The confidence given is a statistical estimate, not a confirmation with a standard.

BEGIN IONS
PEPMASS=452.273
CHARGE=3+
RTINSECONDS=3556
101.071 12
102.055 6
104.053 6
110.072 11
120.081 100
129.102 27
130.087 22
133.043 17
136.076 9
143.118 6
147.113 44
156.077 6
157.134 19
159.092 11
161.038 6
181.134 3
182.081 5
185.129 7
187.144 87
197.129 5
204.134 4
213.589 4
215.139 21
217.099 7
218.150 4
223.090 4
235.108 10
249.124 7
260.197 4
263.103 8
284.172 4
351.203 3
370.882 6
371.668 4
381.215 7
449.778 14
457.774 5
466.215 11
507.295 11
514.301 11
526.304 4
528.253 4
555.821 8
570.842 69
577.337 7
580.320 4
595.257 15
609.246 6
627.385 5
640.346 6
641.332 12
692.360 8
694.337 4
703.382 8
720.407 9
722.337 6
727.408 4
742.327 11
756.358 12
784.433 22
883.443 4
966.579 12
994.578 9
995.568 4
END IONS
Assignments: 102.055 E immonium; 129.102 y1-H2O; 130.087 y1-NH3; 147.113 y1; 187.144 a2; 197.129 b2-H2O; 215.139 b2; 260.197 y2; 449.778 y9^2+; 514.301 y10^2+; 570.842 y11^2+; 627.385 y12^2+
Hits:
  TILEARSGLGPIK: 0.99
Modifications: none | Share of listed intensity explained: 39% | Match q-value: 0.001 | Order not fixed by the main ion series: A5-P11

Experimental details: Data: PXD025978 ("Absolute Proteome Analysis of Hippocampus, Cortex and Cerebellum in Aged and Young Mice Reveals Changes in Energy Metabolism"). Sample species: Mus musculus. Enzymatic digestion was performed using trypsin. The spectra come from Q Exactive HF, and fragmentation was by HCD.